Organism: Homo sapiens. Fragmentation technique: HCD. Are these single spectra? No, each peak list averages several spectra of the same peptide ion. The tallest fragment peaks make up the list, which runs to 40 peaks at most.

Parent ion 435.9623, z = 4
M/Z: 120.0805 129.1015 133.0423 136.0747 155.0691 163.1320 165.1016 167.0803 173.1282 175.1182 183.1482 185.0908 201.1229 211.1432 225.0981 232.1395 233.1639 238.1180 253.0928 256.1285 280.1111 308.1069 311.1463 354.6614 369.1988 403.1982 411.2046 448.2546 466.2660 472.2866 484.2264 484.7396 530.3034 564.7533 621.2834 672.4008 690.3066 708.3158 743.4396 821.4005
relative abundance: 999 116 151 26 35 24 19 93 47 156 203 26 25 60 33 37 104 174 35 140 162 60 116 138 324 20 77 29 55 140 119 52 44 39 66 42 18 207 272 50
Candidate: PIPSAFC[Carbamidomethyl]FLSHDHGR, probability 99%
Bonds covered: 11 of 14
Identified fragments:
- imm. F, 120.0805
- y3, 369.1988
- y6, 708.3158
- a2, 183.1482
- internal-PSA-H2O, 238.1180
- internal-FC[Carbamidomethyl]-CO, 280.1111
- y1, 175.1182
- imm. C(cam), 133.0423
- internal-PSA, 256.1285
- y6++, 354.6614
- y4, 484.2264
- y5++, 311.1463
- internal-PS-H2O, 167.0803
- y7++, 411.2046
- y5, 621.2834
- b2, 211.1432
- internal-FC[Carbamidomethyl], 308.1069
- b5, 466.2660
- y8++, 484.7396
- y7, 821.4005
- internal-LS-CO, 173.1282
- y9++, 564.7533
- y2, 232.1395
- internal-HD, 253.0928
- internal-SH, 225.0981
- b5-H2O, 448.2546
- internal-PS, 185.0908
- internal-LS, 201.1229
- internal-PSAF, 403.1982
- y6-H2O, 690.3066